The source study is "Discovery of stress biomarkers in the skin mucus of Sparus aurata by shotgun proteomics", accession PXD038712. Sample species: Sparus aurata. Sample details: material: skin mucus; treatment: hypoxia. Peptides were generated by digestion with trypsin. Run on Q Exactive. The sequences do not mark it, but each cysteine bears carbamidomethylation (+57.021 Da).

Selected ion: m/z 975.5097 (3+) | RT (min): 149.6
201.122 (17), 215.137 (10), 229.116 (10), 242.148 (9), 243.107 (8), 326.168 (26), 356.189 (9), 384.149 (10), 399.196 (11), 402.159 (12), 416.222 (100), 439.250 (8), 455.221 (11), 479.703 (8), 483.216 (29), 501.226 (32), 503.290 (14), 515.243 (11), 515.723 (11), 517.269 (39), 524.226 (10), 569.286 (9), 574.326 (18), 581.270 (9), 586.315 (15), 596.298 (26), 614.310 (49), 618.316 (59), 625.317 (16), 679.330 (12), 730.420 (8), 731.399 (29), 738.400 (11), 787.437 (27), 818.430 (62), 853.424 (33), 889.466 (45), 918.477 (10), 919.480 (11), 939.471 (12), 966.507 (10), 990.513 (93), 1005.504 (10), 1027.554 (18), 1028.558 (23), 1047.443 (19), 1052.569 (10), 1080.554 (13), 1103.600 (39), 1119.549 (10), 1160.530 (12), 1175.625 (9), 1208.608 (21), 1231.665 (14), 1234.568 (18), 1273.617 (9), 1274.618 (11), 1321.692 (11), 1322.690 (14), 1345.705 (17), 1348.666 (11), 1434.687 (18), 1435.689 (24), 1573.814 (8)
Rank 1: VGSAADIPLDIGELDLNQLTASLTTPSGR, 0.99
Neutral mass: 2923.507 Da
Interpreted peaks: [(201.122, "int(SL)"), (215.137, "int(LT)"), (229.116, "int(DI)"), (242.148, "int(QL)"), (243.107, "int(NQ)"), (326.168, "int(DIP)"), (356.189, "int(LNQ)"), (399.196, "y4-NH3"), (416.222, "y4"), (439.250, "int(DIPL)"), (483.216, "b6-H2O"), (501.226, "b6"), (517.269, "y5"), (586.315, "a7"), (596.298, "b7-H2O"), (614.310, "b7"), (618.316, "y6"), (625.317, "int(PLDIGE)"), (731.399, "y7"), (818.430, "y8"), (889.466, "y9"), (939.471, "b10"), (990.513, "y10"), (1103.600, "y11"), (1231.665, "y12"), (1345.705, "y13"), (1573.814, "y15")]
Apparently also in the isolation window: CSRDELGASAILTISLDNSMGGVATQVR, 3+, precursor 974.49. Ions: y4 503.290, y5 574.326, y7 730.420, y8 787.437, y9 918.477, y10 1005.504, b10 1047.443, y11 1119.549, b11 1160.530, y12 1234.568, b12 1273.617, y14 1434.687